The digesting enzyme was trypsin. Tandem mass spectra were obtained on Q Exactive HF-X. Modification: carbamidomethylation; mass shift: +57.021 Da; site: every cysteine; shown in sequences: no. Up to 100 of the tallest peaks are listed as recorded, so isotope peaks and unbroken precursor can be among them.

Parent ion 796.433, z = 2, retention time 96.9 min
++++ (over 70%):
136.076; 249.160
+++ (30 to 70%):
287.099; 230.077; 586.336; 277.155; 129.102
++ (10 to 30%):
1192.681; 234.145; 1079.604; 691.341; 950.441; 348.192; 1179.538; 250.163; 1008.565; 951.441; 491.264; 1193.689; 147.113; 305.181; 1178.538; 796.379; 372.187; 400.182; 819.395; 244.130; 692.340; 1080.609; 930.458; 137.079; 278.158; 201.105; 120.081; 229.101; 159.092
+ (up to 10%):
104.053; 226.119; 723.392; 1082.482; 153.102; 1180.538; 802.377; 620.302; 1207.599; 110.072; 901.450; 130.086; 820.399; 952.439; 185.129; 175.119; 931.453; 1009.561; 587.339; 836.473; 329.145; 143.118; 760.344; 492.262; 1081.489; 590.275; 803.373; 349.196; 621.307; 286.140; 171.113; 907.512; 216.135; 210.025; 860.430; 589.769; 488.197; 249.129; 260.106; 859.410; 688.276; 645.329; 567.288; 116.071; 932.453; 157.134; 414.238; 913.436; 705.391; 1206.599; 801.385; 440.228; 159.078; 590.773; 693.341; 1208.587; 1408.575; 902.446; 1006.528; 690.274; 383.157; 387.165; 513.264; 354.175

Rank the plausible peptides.
NDGILATAIHPGWVK (secure)

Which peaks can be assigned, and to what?
immonium H 110.072
y1-H2O 129.102
y1-NH3 130.086
y1 147.113
immonium W 159.092
int ATA-H2O 226.119
b2 230.077
int ATA 244.130
int DGI 286.140
b3 287.099
a4 372.187
b4-NH3 383.157
b4 400.182
int PGWV 440.228
b5 513.264
y5 586.336
y5 13C 587.339
y6 723.392
y7 836.473
y8 907.512
b10 1006.528
y9 1008.565
y9 13C 1009.561
y10 1079.604
y10 13C 1080.609
y11 1192.681
y11 13C 1193.689

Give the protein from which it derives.
C-factor (DPMN_121357, A0A9D4JT16, Dreissena polymorpha), residues 90 to 104.